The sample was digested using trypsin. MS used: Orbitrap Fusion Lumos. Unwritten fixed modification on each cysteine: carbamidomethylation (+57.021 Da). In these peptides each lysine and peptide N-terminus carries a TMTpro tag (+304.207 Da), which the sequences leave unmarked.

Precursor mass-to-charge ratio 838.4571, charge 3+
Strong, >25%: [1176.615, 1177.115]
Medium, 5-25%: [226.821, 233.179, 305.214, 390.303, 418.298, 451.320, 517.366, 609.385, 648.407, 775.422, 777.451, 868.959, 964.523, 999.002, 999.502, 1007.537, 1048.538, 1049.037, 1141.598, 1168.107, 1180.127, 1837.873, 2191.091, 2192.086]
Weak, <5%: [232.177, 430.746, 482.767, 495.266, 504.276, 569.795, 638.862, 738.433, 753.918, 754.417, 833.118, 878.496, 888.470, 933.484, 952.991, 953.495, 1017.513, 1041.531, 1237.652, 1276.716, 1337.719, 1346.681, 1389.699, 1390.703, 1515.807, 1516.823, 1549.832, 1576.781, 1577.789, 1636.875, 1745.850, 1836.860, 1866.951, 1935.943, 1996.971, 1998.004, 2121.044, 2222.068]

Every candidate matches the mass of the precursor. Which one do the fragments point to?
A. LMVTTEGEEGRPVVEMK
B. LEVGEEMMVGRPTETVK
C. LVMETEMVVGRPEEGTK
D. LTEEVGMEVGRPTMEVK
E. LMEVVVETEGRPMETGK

LVMETEMVVGRPEEGTK, candidate C.

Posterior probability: 99%
Fragment matches: y1 = 451.320, y3 = 609.385, y4 = 738.433, y6 = 964.523, y6^2+ = 482.767, y9 = 1276.716, y9^2+ = 638.862, y11^2+ = 753.918, y13^2+ = 868.959, y14^2+ = 933.484, y15^2+ = 999.002, y16^2+ = 1048.538, b1 = 418.298, b2 = 517.366, b3 = 648.407, b4 = 777.451, b5 = 878.496, b6 = 1007.537, b8 = 1237.652, b11 = 1549.832, b11^2+ = 775.422, b13^2+ = 888.470, b14^2+ = 952.991, a1 = 390.303, cleaved tag = 305.214, y11^2+ iso1 = 754.417, b14^2+ iso1 = 953.495, y15^2+ iso1 = 999.502, y16^2+ iso1 = 1049.037